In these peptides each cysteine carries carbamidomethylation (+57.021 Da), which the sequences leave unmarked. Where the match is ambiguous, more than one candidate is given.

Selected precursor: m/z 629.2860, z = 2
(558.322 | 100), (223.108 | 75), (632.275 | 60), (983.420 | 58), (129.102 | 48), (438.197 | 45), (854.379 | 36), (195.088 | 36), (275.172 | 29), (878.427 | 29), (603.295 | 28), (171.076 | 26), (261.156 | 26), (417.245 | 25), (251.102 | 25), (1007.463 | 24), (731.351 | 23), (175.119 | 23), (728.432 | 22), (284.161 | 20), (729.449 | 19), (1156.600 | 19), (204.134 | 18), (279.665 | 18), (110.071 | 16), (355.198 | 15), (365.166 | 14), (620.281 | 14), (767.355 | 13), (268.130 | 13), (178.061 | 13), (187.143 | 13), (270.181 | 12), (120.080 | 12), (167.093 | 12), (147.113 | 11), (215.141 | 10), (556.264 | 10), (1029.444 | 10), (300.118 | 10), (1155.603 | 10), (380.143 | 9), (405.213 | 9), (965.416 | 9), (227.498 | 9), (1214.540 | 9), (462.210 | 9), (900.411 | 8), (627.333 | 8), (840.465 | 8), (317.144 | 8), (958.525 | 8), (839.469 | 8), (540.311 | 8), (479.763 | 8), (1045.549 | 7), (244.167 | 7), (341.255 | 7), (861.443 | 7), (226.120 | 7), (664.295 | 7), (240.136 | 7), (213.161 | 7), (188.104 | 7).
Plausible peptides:
* SYEFQGSHFR (prob. 99%)
Calculated mass: 1256.5574 Da | Bonds covered: 5 of 9 | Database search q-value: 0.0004 | Protein match: Dipeptidyl peptidase 3 (DPP3, A0AAA9T7D8) | Location: 256-265 | Species: Bos taurus | Neutral mass: 1256.557 Da
Fragment annotation:
mz,ion
223.108,a(2)
878.427,y(7)
603.295,y(5)
251.102,b(2)
1007.463,y(8)
731.351,y(6)
175.119,y(1)
110.071,imm H
620.281,parent-H2O++
120.080,imm F
380.143,b(3)

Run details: Sample: Bos taurus. The sample: strain: Holstein; material: rumen epithelium. The peptides come from proteins digested with trypsin. The instrument was Q Exactive HF, and the fragmentation method was HCD.